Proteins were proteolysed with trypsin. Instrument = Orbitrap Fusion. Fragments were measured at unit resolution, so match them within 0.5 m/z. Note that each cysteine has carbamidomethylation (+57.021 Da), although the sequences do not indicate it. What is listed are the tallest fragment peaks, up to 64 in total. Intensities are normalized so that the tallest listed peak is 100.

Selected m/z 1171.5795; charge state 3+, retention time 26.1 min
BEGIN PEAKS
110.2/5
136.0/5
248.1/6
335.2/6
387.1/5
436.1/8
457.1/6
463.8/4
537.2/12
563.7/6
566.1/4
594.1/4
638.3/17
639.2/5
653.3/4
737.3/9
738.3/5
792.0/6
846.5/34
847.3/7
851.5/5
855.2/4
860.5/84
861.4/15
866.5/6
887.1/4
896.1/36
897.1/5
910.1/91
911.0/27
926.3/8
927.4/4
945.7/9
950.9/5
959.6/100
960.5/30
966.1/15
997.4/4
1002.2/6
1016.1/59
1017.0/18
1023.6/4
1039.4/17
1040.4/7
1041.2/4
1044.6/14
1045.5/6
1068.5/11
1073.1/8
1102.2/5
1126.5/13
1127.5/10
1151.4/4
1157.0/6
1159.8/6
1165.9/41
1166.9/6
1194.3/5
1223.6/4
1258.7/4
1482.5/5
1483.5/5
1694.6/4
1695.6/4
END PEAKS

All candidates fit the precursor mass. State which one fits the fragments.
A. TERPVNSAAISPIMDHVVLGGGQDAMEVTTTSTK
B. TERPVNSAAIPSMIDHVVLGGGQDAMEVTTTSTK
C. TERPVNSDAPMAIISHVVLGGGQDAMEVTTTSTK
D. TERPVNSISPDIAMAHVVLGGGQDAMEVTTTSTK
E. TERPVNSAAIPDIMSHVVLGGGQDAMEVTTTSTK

Answer: A, TERPVNSAAISPIMDHVVLGGGQDAMEVTTTSTK. Compare the matched b and y ions: 32 for A, 29 for B, 24 for C, 25 for D and 28 for E.

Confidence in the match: 0.99
Fragment ions:
m/z 248.1: y2
m/z 335.2: y3
m/z 387.1: b3
m/z 436.1: y4
m/z 463.8: b9²⁺
m/z 537.2: y5
m/z 563.7: b11²⁺
m/z 638.3: y6
m/z 639.2: y6+i
m/z 737.3: y7
m/z 738.3: y7+i
m/z 792.0: b15²⁺
m/z 855.2: b8
m/z 860.5: b16²⁺
m/z 866.5: y8
m/z 910.1: b17²⁺
m/z 926.3: b9
m/z 927.4: b9+i
m/z 959.6: b18²⁺
m/z 966.1: y19²⁺
m/z 997.4: y9
m/z 1016.1: b19²⁺
m/z 1023.6: y20²⁺
m/z 1039.4: b10
m/z 1040.4: b10+i
m/z 1044.6: b20²⁺
m/z 1068.5: y10
m/z 1073.1: b21²⁺
m/z 1126.5: b11
m/z 1127.5: b11+i
m/z 1223.6: b12
m/z 1258.7: b25²⁺
m/z 1482.5: y15
m/z 1483.5: y15+i